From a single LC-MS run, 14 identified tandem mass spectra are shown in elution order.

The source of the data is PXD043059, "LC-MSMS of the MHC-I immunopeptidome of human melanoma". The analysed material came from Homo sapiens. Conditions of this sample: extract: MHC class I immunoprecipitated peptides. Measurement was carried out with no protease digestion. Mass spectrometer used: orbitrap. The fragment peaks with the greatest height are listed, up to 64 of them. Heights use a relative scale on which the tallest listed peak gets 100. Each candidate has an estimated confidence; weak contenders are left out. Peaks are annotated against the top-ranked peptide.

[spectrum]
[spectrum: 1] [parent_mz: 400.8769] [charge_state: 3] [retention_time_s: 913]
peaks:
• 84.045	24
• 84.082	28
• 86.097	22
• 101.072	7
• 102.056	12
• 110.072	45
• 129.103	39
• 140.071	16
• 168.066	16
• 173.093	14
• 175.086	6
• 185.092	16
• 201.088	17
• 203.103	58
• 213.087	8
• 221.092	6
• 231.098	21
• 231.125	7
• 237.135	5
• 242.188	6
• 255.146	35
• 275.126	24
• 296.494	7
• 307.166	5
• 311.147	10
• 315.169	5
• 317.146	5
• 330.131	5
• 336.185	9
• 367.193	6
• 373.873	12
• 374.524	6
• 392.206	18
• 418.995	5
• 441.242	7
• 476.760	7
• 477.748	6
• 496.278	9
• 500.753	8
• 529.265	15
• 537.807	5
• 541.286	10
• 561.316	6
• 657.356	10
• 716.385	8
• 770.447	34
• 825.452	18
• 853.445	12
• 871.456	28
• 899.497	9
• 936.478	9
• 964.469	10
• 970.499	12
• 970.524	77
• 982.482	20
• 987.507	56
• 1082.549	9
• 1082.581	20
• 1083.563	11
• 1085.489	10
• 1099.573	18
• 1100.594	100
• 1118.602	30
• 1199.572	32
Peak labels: 255.15 (y2 +HV), 392.21 (y3 +H), 529.27 (y4 +H), 657.36 (y5 +K), 770.45 (y6 +L), 899.50 (y7 +E), 970.52 (y8 +A), 1099.57 (y9 +E), 367.19 (y9+++), 231.10 (b2 +TE), 237.14 (y2-H2O), 441.24 (y7-H2O++), 476.76 (y8-H2O++), 1082.55 (y9-NH3), 541.29 (y9-H2O++), 213.09 (b2-H2O), 203.10 (a2), 330.13 (EAE internal), 84.05 (imm. E-H2O), 84.08 (imm. K-NH3), 86.10 (imm. L/I), 102.06 (imm. E), 110.07 (imm. H)
Candidates: {"TEAELKHHHV": "very strong, 99%"}
Calculated mass: 1199.6047 Da

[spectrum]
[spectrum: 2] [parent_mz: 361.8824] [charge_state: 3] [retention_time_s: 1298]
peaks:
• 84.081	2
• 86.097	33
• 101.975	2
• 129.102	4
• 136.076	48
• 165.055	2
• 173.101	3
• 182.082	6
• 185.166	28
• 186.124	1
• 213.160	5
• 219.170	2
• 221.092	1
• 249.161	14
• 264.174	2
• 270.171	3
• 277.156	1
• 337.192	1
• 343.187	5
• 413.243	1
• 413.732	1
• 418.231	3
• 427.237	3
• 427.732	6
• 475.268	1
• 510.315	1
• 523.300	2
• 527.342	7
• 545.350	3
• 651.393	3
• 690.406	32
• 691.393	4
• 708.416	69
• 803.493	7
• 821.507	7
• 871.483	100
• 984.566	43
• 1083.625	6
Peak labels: 182.08 (y1 +Y), 523.30 (y4 +RGK), 651.39 (y5 +K), 708.42 (y6 +G), 871.48 (y7 +Y), 984.57 (y8 +L), 213.16 (b2 +VL), 691.39 (y6-NH3), 427.73 (y7-NH3++), 185.17 (a2), 186.12 (GK internal), 221.09 (YG internal), 249.16 (LY-CO internal), 277.16 (LY internal), 84.08 (imm. K-NH3), 86.10 (imm. L/I), 136.08 (imm. Y)
Candidates: {"VLYGKRGKY": "very strong, 99%"}
Calculated mass: 1082.6237 Da

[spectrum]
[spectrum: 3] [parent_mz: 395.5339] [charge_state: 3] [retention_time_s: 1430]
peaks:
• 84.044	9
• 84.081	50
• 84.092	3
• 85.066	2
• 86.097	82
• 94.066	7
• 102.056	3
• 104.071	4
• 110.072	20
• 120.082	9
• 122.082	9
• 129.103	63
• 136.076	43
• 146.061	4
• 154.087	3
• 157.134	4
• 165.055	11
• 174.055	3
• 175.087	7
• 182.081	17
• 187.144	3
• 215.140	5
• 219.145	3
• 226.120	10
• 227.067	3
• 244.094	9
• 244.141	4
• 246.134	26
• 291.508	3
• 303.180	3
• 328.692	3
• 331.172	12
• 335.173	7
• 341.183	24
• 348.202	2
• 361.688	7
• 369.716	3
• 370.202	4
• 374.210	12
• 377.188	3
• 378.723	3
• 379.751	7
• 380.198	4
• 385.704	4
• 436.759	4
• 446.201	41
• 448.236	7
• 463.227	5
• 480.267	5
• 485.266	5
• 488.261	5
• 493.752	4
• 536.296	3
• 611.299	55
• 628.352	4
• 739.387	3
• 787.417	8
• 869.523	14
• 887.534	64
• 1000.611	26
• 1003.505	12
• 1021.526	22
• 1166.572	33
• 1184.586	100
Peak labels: 182.08 (y1 +Y), 611.30 (y5), 739.39 (y6 +K), 370.20 (y6++), 244.14 (b2 +RS), 331.17 (b3 +S), 446.20 (b4 +D), 787.42 (b7 +KGR), 1003.51 (b9 +LC), 361.69 (y6-NH3++), 385.70 (b7-NH3++), 493.75 (b9-NH3++), 303.18 (a3), 1184.59 (precursor), 84.08 (imm. K-NH3), 86.10 (imm. L/I), 136.08 (imm. Y)
Candidates: {"RSSDKGRLCY": "very strong, 99%"}
Calculated mass: 1183.5768 Da

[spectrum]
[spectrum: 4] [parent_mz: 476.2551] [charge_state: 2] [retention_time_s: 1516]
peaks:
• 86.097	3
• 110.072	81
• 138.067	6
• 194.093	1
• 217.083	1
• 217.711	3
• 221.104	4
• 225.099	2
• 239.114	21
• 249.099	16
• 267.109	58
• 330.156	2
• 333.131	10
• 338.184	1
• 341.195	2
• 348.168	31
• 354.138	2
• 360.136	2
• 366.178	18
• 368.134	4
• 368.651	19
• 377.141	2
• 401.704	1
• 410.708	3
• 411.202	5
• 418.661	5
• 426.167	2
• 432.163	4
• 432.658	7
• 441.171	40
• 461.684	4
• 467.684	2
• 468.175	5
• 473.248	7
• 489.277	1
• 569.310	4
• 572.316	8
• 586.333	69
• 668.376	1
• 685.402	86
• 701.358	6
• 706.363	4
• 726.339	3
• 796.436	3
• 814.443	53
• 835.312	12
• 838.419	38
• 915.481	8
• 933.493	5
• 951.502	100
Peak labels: 489.28 (y4), 586.33 (y5 +P), 685.40 (y6 +V), 814.44 (y7 +E), 267.11 (b2 +HE), 366.18 (b3 +V), 706.36 (b6 +PSR), 410.71 (b7++ +N), 569.31 (y5-NH3), 668.38 (y6-NH3), 796.44 (y7-H2O), 249.10 (b2-H2O), 348.17 (b3-H2O), 401.70 (b7-H2O++), 239.11 (a2), 338.18 (a3), 951.50 (precursor), 341.20 (PSR internal), 86.10 (imm. L/I), 110.07 (imm. H)
Candidates: {"HEVPSRNI": "very strong, 99%"}
Calculated mass: 950.4934 Da

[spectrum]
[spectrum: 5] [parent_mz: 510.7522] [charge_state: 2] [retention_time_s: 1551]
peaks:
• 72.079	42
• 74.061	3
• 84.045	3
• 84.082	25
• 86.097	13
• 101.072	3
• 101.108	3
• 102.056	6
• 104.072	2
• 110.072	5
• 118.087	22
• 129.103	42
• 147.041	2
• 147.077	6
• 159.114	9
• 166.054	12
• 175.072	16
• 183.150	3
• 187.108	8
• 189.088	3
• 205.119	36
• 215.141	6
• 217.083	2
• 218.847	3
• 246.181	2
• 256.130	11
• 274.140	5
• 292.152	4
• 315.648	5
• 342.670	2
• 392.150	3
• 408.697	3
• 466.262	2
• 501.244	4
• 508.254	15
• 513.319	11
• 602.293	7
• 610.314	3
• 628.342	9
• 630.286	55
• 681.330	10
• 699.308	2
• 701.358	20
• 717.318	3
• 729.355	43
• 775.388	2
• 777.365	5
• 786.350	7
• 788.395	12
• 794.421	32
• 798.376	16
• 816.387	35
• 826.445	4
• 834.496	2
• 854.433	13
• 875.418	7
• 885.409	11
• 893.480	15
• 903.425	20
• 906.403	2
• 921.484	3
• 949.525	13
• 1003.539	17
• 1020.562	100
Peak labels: 118.09 (y1 +V), 205.12 (y2 +S), 292.15 (y3 +S), 217.08 (b2 +SE), 501.24 (b4 +RQ), 630.29 (b5 +E), 315.65 (b5++), 729.36 (b6 +V), 816.39 (b7 +S), 408.70 (b7++), 903.43 (b8 +S), 187.11 (y2-H2O), 274.14 (y3-H2O), 798.38 (b7-H2O), 885.41 (b8-H2O), 189.09 (a2), 602.29 (a5), 701.36 (a6), 788.40 (a7), 72.08 (imm. V), 84.05 (imm. E-H2O), 101.07 (imm. Q), 102.06 (imm. E)
Candidates: {"SERQEVSSV": "very strong, 99%"}
Calculated mass: 1019.4884 Da

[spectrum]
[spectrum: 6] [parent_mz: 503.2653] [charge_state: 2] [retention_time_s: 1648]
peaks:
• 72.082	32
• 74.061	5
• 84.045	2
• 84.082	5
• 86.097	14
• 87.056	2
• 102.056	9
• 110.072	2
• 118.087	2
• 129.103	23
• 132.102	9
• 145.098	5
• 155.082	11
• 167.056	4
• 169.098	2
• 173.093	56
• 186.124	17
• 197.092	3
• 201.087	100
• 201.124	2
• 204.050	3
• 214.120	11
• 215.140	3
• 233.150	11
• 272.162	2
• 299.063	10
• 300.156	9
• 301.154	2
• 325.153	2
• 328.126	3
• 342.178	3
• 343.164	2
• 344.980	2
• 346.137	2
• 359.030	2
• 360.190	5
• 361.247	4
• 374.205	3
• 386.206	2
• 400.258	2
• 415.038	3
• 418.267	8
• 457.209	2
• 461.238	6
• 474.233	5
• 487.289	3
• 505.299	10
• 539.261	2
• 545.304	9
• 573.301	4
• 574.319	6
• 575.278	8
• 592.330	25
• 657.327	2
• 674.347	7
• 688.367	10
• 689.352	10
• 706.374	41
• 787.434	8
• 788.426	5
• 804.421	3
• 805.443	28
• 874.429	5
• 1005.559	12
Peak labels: 132.10 (y1 +I), 233.15 (y2 +T), 361.25 (y3 +K), 418.27 (y4 +G), 505.30 (y5 +S), 592.33 (y6 +S), 706.37 (y7 +N), 805.44 (y8 +V), 201.09 (b2 +AE), 300.16 (b3 +V), 874.43 (b9), 215.14 (y2-H2O), 400.26 (y4-H2O), 487.29 (y5-H2O), 574.32 (y6-H2O), 688.37 (y7-H2O), 689.35 (y7-NH3), 787.43 (y8-H2O), 173.09 (a2), 272.16 (a3), 186.12 (GK internal), 214.12 (VN internal), 325.15 (EVN-H2O internal), 343.16 (EVN internal), 346.14 (NSSG internal), 360.19 (SSGK internal), 374.21 (SGKT internal), 72.08 (imm. V), 74.06 (imm. T), 84.05 (imm. E-H2O), 84.08 (imm. K-NH3), 86.10 (imm. L/I), 87.06 (imm. N), 102.06 (imm. E)
Candidates: {"AEVNSSGKTI": "very strong, 99%"}
Calculated mass: 1004.5138 Da

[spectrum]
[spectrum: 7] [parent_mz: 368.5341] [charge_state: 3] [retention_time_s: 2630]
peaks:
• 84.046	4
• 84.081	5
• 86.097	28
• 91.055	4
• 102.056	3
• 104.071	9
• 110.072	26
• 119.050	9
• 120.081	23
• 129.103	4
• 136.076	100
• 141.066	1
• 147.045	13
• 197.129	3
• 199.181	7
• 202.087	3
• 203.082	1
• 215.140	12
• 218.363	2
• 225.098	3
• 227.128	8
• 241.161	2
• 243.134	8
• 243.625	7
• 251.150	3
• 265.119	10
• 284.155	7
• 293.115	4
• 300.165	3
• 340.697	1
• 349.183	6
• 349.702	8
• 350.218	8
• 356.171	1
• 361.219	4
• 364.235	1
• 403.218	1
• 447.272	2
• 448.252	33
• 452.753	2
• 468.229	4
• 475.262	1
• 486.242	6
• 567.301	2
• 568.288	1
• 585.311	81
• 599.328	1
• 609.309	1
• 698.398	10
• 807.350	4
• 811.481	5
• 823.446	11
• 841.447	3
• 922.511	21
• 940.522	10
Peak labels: 361.22 (y3 +SRV), 448.25 (y4 +S), 585.31 (y5 +H), 698.40 (y6 +I), 349.70 (y6++), 811.48 (y7 +L), 940.52 (y8 +E), 293.12 (b2 +YE), 567.30 (y5-H2O), 568.29 (y5-NH3), 284.16 (y5-H2O++), 340.70 (y6-H2O++), 922.51 (y8-H2O), 265.12 (a2), 215.14 (EL-CO internal), 225.10 (HS internal), 243.13 (EL internal), 251.15 (IH internal), 364.24 (LIH internal), 468.23 (HSSR internal), 84.05 (imm. E-H2O), 86.10 (imm. L/I), 102.06 (imm. E), 110.07 (imm. H), 136.08 (imm. Y)
Candidates: {"YELIHSSRV": "very strong, 99%"}
Calculated mass: 1102.5771 Da

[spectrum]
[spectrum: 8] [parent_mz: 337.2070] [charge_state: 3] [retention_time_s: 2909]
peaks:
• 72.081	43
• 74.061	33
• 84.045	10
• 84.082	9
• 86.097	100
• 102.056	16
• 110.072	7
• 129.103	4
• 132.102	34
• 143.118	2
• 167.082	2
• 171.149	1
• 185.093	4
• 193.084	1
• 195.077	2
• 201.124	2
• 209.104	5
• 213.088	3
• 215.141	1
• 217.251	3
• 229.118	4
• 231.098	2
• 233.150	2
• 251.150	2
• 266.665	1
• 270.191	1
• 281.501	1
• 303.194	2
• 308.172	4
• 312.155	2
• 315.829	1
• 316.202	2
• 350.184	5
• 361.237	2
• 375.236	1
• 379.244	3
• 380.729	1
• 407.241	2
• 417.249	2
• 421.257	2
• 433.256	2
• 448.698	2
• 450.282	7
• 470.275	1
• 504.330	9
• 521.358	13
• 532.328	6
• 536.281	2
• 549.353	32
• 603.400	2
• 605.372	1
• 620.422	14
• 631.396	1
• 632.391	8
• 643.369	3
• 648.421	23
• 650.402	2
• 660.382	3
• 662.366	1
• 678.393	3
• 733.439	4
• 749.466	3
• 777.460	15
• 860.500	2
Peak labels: 132.10 (y1 +L), 233.15 (y2 +T), 379.24 (b3 +KLH), 450.28 (b4 +A), 549.35 (b5 +V), 648.42 (b6 +V), 777.46 (b7 +E), 215.14 (y2-H2O), 361.24 (b3-H2O), 433.26 (b4-NH3), 532.33 (b5-NH3), 266.67 (b5-NH3++), 631.40 (b6-NH3), 316.20 (b6-NH3++), 860.50 (b8-H2O), 521.36 (a5), 620.42 (a6), 749.47 (a7), 201.12 (VE-CO internal), 209.10 (HA internal), 213.09 (ET-H2O internal), 229.12 (VE internal), 231.10 (ET internal), 251.15 (LH internal), 308.17 (HAV internal), 407.24 (HAVV internal), 421.26 (LHAV internal), 72.08 (imm. V), 74.06 (imm. T), 84.05 (imm. E-H2O), 84.08 (imm. K-NH3), 86.10 (imm. L/I), 102.06 (imm. E), 110.07 (imm. H)
Candidates: {"KLHAVVETL": "very strong, 99%"}
Calculated mass: 1008.5968 Da

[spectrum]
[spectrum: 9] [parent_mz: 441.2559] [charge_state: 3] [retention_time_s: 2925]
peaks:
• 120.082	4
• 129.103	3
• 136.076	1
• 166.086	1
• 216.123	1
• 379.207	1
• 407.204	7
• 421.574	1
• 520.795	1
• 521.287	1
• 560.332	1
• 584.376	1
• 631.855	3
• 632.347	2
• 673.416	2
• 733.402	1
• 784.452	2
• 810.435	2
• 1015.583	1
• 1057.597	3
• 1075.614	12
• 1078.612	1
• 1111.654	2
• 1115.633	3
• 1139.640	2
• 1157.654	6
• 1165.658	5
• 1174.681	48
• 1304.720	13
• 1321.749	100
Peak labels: 166.09 (y1 +F), 1078.61 (y8), 1165.66 (y9 +S), 407.20 (b3 +RSY), 1057.60 (b8), 560.33 (y4-NH3), 673.42 (y5-NH3), 520.80 (b8-NH3++), 1139.64 (b9-NH3), 379.21 (a3), 1321.75 (precursor), 120.08 (imm. F), 136.08 (imm. Y)
Candidates: {"RSYPQLRRVF": "strong, 90%"}
Calculated mass: 1320.7415 Da

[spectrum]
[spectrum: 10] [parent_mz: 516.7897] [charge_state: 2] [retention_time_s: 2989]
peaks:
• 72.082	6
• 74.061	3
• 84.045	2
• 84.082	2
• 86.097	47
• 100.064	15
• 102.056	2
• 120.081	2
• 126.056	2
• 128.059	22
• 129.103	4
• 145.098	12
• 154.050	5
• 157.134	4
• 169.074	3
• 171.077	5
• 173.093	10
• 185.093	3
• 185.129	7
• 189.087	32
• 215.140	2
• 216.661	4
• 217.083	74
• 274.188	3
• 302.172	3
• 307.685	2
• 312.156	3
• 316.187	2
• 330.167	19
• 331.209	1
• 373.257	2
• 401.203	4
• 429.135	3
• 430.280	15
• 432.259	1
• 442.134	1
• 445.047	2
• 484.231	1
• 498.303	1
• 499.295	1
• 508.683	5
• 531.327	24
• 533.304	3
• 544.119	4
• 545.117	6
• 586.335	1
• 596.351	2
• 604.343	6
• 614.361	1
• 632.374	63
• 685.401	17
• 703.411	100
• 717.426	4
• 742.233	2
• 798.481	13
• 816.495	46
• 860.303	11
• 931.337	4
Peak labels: 274.19 (y2 +RV), 373.26 (y3 +V), 430.28 (y4 +G), 531.33 (y5 +T), 632.37 (y6 +T), 703.41 (y7 +A), 816.50 (y8 +I), 217.08 (b2 +SE), 330.17 (b3 +I), 401.20 (b4 +A), 614.36 (y6-H2O), 307.69 (y6-H2O++), 685.40 (y7-H2O), 798.48 (y8-H2O), 312.16 (b3-H2O), 189.09 (a2), 302.17 (a3), 145.10 (AT-CO internal), 157.13 (IA-CO internal), 173.09 (AT internal), 185.13 (IA internal), 72.08 (imm. V), 74.06 (imm. T), 84.05 (imm. E-H2O), 86.10 (imm. L/I), 102.06 (imm. E)
Candidates: {"SEIATTGVRV": "very strong, 99%"}
Calculated mass: 1031.5611 Da

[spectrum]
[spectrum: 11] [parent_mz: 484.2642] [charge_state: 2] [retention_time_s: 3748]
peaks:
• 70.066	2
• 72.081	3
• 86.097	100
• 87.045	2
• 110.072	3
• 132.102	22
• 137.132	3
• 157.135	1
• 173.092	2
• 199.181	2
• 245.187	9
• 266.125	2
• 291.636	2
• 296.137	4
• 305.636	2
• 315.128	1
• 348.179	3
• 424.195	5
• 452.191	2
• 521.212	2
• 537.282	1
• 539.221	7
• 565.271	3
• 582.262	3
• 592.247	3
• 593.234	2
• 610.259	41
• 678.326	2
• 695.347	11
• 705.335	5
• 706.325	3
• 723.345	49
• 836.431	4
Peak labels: 132.10 (y1 +L), 245.19 (y2 +I), 296.14 (b3 +SAH), 424.20 (b4 +Q), 539.22 (b5 +D), 610.26 (b6 +A), 305.64 (b6++), 723.35 (b7 +L), 836.43 (b8 +I), 521.21 (b5-H2O), 592.25 (b6-H2O), 593.23 (b6-NH3), 705.34 (b7-H2O), 706.33 (b7-NH3), 582.26 (a6), 695.35 (a7), 266.13 (HQ internal), 315.13 (QDA internal), 452.19 (AHQD internal), 86.10 (imm. L/I), 110.07 (imm. H)
Candidates: {"SAHQDALIL": "very strong, 99%"}
Calculated mass: 966.5134 Da

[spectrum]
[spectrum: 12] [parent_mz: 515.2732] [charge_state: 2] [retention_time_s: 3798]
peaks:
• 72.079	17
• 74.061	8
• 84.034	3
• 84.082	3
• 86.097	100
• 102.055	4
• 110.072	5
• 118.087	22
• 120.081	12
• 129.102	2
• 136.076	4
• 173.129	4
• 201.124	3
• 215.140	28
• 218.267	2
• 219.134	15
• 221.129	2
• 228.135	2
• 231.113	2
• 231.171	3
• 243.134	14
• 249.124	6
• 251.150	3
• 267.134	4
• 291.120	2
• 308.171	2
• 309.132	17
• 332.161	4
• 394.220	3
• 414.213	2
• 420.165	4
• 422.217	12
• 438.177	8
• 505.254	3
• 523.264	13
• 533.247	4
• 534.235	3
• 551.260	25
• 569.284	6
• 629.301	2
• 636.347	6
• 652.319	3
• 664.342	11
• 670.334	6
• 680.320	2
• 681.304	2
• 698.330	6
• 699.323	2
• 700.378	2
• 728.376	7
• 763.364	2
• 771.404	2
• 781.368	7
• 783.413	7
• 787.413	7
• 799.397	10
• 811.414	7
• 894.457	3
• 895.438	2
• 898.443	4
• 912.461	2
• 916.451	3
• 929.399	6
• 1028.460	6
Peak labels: 118.09 (y1 +V), 219.13 (y2 +T), 787.41 (y7), 916.45 (y8 +E), 243.13 (b2 +IE), 551.26 (b5 +NGH), 664.34 (b6 +I), 811.41 (b7 +F), 912.46 (b8 +T), 201.12 (y2-H2O), 898.44 (y8-H2O), 533.25 (b5-H2O), 534.24 (b5-NH3), 894.46 (b8-H2O), 895.44 (b8-NH3), 215.14 (a2), 523.26 (a5), 636.35 (a6), 783.41 (a7), 221.13 (FT-CO internal), 231.11 (FT-H2O internal), 249.12 (FT internal), 251.15 (HI internal), 308.17 (GHI internal), 309.13 (NGH internal), 422.22 (NGHI internal), 438.18 (ENGH internal), 72.08 (imm. V), 74.06 (imm. T), 86.10 (imm. L/I), 102.06 (imm. E), 110.07 (imm. H), 120.08 (imm. F)
Candidates: {"IENGHIFTV": "very strong, 99%"}
Calculated mass: 1028.5291 Da

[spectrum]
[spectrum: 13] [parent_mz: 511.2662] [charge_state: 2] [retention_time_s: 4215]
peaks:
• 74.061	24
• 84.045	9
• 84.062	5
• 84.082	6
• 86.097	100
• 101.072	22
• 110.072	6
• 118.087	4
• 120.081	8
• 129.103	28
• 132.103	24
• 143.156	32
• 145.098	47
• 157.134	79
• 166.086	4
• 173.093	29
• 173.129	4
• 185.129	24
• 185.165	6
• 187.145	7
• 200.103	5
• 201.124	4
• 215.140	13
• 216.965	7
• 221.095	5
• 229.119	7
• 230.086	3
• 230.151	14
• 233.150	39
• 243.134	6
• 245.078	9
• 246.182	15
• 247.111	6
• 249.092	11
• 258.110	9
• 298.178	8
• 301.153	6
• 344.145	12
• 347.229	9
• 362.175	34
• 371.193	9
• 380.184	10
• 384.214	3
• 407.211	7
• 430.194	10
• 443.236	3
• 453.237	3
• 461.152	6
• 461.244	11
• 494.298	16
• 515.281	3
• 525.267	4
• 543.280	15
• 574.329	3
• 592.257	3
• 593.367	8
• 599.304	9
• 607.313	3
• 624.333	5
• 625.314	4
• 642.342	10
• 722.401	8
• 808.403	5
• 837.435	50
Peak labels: 132.10 (y1 +L), 233.15 (y2 +T), 380.18 (y3 +M(+15.99)), 173.09 (b2 +TA), 301.15 (b3 +Q), 430.19 (b4 +E), 543.28 (b5 +L), 642.34 (b6 +V), 215.14 (y2-H2O), 362.18 (y3-H2O), 461.24 (y4-H2O), 574.33 (y5-H2O), 525.27 (b5-H2O), 624.33 (b6-H2O), 625.31 (b6-NH3), 74.06 (a1), 145.10 (a2), 515.28 (a5), 200.10 (AQ internal), 221.10 (M(+15.99)T-CO internal), 243.13 (EL internal), 247.11 (VM(+15.99) internal), 249.09 (M(+15.99)T internal), 258.11 (QE internal), 371.19 (QEL internal), 84.05 (imm. E-H2O), 86.10 (imm. L/I), 101.07 (imm. Q)
Candidates: {"TAQELVM(+15.99)TL": "very strong, 99%"}
Calculated mass: 1020.5161 Da
Likely interfering peptide: ALDEVFTKV (2+, m/z 511.28): 118.09 (y1), 185.13 (b2), 246.18 (y2), 347.23 (y3), 494.30 (y4), 593.37 (y5), 837.44 (y7)

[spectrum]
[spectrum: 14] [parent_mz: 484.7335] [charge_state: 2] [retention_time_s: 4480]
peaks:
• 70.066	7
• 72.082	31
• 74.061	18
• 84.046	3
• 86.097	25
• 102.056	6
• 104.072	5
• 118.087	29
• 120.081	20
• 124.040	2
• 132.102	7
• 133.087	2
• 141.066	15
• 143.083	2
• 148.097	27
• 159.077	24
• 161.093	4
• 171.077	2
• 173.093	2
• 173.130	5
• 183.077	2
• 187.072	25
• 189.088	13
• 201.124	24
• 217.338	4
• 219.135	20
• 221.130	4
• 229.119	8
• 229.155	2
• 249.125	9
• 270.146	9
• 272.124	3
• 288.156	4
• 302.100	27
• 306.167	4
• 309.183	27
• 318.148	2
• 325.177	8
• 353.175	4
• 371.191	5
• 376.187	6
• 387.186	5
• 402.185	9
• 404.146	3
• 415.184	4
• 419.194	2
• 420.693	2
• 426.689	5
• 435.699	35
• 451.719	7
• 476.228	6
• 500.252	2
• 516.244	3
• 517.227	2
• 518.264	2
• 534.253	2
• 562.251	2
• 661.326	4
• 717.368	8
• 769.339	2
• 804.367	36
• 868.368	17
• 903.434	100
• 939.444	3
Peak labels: 118.09 (y1 +V), 219.14 (y2 +T), 306.17 (y3 +S), 187.07 (b2 +GE), 302.10 (b3 +D), 415.18 (b4 +L), 562.25 (b5 +F), 201.12 (y2-H2O), 288.16 (y3-H2O), 159.08 (a2), 387.19 (a4), 376.19 (DLF internal), 72.08 (imm. V), 74.06 (imm. T), 84.05 (imm. E-H2O), 86.10 (imm. L/I), 102.06 (imm. E), 120.08 (imm. F)
Candidates: {"GEDLFTSTV": "very strong, 99%"}
Calculated mass: 967.4498 Da